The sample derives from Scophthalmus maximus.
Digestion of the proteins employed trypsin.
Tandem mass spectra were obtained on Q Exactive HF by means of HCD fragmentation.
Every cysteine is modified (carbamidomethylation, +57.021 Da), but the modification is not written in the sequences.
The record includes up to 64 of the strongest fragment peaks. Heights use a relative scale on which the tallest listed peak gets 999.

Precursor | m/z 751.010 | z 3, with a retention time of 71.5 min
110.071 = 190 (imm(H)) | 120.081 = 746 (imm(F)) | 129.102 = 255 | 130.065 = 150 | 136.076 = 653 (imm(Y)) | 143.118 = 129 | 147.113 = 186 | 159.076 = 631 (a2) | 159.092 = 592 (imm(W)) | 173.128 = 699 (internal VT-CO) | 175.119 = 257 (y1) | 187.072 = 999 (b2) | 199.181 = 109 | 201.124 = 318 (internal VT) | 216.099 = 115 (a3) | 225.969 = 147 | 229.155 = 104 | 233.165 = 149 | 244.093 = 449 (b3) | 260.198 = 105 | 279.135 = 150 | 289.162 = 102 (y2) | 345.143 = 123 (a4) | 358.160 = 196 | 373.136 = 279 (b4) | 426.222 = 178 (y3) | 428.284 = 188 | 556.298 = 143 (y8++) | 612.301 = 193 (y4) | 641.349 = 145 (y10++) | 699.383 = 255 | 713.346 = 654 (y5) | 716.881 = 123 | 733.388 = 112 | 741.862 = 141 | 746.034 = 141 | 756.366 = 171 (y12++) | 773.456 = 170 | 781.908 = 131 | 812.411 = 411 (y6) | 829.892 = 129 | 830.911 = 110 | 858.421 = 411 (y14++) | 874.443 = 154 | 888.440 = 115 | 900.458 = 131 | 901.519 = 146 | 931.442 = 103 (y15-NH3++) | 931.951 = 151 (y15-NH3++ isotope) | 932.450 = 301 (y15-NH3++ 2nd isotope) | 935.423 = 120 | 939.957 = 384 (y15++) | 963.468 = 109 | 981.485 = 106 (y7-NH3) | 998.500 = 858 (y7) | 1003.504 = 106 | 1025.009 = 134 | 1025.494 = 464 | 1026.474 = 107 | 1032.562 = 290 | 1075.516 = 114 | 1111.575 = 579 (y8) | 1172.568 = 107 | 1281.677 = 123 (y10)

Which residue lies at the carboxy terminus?
R (arginine).

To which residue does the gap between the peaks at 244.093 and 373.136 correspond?
For a gap of 129.043, the match is glutamate (E), with residue mass 129.043.

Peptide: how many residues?
Residues: 19.

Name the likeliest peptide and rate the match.
1. DAGEYGFDN[Deamidated]GIIWVTWHNR (confidence 0.95)

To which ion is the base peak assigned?
mz=187.072; ion=b2; description=the first 2 residues (DA), charge 1+

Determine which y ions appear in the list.
y1, y2, y3, y4, y5, y6, y7, y8, y10, y12, y14 and y15.

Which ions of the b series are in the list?
b2, b3 and b4.

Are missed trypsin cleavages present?
None present.